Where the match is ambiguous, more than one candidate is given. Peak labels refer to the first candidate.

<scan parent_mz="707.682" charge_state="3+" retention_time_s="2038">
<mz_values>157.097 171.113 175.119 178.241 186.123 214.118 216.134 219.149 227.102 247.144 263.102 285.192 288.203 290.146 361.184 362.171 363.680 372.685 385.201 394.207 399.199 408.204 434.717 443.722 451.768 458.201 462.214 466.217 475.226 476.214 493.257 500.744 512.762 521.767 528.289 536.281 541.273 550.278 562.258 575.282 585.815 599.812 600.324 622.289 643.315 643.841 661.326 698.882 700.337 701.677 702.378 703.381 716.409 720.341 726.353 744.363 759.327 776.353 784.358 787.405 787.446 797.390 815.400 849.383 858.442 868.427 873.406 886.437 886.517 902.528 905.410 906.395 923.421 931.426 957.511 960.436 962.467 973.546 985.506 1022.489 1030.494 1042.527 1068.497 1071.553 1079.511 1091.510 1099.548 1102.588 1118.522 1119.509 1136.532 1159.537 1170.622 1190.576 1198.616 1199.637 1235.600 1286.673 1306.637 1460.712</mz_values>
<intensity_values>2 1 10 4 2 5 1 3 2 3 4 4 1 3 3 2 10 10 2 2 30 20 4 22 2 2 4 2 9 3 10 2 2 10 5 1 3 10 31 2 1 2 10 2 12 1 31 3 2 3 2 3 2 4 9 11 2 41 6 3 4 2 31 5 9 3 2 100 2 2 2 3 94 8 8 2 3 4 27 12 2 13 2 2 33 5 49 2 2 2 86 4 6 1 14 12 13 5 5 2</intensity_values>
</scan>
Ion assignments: 157.097 is int GV, 171.113 is int AV, 175.119 is y1, 214.118 is int GGV, 219.149 is int VF-CO, 247.144 is int VF, 263.102 is int FD, 290.146 is y2, 361.184 is y3, 362.171 is int VFD, 363.680 is b8-H2O(2+), 372.685 is b8(2+), 399.199 is b9-H2O(2+), 408.204 is b9(2+), 434.717 is b10-H2O(2+), 443.722 is b10(2+), 458.201 is y4-NH3, 462.214 is y8(2+), 475.226 is y4, 493.257 is b11(2+), 512.762 is b12-H2O(2+), 521.767 is b12(2+), 528.289 is b6, 541.273 is b13-H2O(2+), 550.278 is b13(2+), 562.258 is y5, 599.812 is b14(2+), 643.315 is b7, 661.326 is y6, 701.677 is prec-H2O(3+), 726.353 is b8-H2O, 744.363 is b8, 759.327 is y7-NH3, 776.353 is y7, 787.405 is a9, 815.400 is b9, 858.442 is a10, 868.427 is b10-H2O, 886.437 is b10, 905.410 is y8-H2O, 906.395 is y8-NH3, 923.421 is y8, 957.511 is a11, 985.506 is b11, 1022.489 is y9, 1042.527 is b12, 1071.553 is a13, 1079.511 is y10, 1099.548 is b13, 1118.522 is y11-H2O, 1119.509 is y11-NH3, 1136.532 is y11, 1170.622 is a14, 1198.616 is b14, 1235.600 is y12, 1306.637 is y13, 1460.712 is b16
Peptide call: RGTGGVDTAAVGGVFDVSNADR (99%)
PTMs: none; Chemical formula: C87H141N29O33; Share of listed intensity explained: 87%; Bond coverage: 16 of 21; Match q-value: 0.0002; Source protein: Creatine kinase B-type (CKB, P12277); Protein's organism: Homo sapiens
Likely interfering peptide: EGRPSGEAFVELESEEEVK/3 at m/z 707.67, with 720.341 is y6, 784.358 is b8, 849.383 is y7, 931.426 is b9, 962.467 is y8, 1030.494 is b10, 1091.510 is y9, 1159.537 is b11, 1190.576 is y10

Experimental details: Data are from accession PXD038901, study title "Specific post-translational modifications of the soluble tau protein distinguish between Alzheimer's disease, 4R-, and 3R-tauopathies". The analysed material came from Homo sapiens. Experimental condition: material: post mortem brain cortex. The digesting enzyme was trypsin. Measured on Orbitrap Fusion Lumos (HCD).